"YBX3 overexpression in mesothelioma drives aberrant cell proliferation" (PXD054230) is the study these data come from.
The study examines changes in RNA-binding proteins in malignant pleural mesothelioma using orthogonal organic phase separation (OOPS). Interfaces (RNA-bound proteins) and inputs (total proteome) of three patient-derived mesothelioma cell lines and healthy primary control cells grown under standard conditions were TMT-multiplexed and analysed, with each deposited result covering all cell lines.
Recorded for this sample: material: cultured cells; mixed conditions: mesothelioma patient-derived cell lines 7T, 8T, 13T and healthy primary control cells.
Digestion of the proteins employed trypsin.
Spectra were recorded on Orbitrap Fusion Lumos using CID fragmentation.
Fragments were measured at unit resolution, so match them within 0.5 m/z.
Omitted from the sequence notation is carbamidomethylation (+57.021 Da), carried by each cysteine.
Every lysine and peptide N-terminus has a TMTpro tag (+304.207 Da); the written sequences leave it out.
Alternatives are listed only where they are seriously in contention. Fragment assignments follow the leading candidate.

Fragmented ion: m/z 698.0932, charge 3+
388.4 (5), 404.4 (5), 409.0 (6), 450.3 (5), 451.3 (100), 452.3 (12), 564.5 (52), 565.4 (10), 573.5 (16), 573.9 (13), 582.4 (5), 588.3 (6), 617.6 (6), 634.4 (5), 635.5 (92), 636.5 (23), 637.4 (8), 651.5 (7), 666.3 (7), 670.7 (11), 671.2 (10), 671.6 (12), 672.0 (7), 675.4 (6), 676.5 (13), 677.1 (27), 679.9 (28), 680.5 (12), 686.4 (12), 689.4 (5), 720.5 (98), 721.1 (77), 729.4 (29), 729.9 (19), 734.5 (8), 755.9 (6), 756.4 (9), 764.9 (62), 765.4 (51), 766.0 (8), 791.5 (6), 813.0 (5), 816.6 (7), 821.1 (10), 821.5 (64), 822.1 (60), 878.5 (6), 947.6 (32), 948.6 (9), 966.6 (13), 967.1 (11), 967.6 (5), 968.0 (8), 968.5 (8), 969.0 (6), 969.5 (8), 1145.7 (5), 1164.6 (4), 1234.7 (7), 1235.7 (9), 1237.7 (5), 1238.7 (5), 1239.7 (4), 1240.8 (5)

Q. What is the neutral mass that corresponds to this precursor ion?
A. It comes to 2091.258 Da, via (m/z − 1.00728) × 3.

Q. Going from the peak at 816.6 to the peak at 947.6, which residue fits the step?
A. Subtraction gives 131.0, which matches the residue mass of methionine (M) (131.0).

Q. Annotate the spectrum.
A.
- y1, 451.3
- y2, 564.5
- y3, 635.5
- y4, 734.5
- y8, 1145.7
- y8(2+), 573.5
- b1, 404.4
- b5, 816.6
- b6, 947.6
- b10(2+), 679.9
- b11(2+), 729.4
- b12(2+), 764.9
- b13(2+), 821.5
- y3-H2O, 617.6
- b9-NH3, 1240.8
- b10-H2O(2+), 671.2
- b11-H2O(2+), 720.5
- y1 M+1, 452.3
- y2 M+1, 565.4
- y3 M+1, 636.5
- b6 M+1, 948.6

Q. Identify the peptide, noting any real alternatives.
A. VPTTLMPVNTVALK, 99%

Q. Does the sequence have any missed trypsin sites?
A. No.

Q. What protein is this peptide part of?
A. Mitochondrial antiviral-signaling protein (MAVS, Q7Z434), residues 298 to 311.